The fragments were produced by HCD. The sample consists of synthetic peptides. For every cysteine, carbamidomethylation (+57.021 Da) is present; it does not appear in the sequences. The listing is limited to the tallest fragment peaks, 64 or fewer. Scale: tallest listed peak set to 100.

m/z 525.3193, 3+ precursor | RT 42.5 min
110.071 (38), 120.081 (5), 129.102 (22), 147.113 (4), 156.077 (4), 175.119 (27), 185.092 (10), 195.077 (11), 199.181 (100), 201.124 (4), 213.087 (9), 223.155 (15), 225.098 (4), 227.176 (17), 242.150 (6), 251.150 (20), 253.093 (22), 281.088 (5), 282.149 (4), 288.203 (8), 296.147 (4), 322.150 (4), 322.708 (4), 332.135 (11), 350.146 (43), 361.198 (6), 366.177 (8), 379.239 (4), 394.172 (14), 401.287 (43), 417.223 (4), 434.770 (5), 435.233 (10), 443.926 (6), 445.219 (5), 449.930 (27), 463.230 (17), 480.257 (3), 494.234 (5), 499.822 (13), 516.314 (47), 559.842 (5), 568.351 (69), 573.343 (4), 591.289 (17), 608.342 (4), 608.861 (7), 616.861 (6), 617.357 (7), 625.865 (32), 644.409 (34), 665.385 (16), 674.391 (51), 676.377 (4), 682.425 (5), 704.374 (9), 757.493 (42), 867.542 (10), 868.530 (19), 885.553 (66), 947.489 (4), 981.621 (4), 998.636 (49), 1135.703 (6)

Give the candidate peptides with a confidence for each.
LLPDHLQLKDILR
Confidence in the match: firm
Other candidates: n/a

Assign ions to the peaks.
y(1)	175.119
y(2)	288.203
y(3)	401.287
y(4)	516.314
y(5)	644.409
y(5)(2+)	322.708
y(6)	757.493
y(7)	885.553
y(8)	998.636
y(8)(2+)	499.822
y(9)	1135.703
y(9)(2+)	568.351
y(10)(2+)	625.865
y(11)(2+)	674.391
y(11)(3+)	449.930
b(2)	227.176
y(7)-H2O	867.542
y(7)-NH3	868.530
y(7)-NH3(2+)	434.770
y(9)-NH3(2+)	559.842
y(10)-H2O(2+)	616.861
y(10)-NH3(2+)	617.357
y(11)-H2O(2+)	665.385
a(2)	199.181
int. PD-CO	185.092
int. PD	213.087
int. HL-CO	223.155
int. DH-CO	225.098
int. LQ	242.150
int. HL	251.150
int. DH	253.093
int. PDH	350.146
int. DHL	366.177
int. LPDH	463.230
int. DHLQ	494.234
int. PDHLQ	591.289
int. PDHLQL	704.374
immonium H	110.071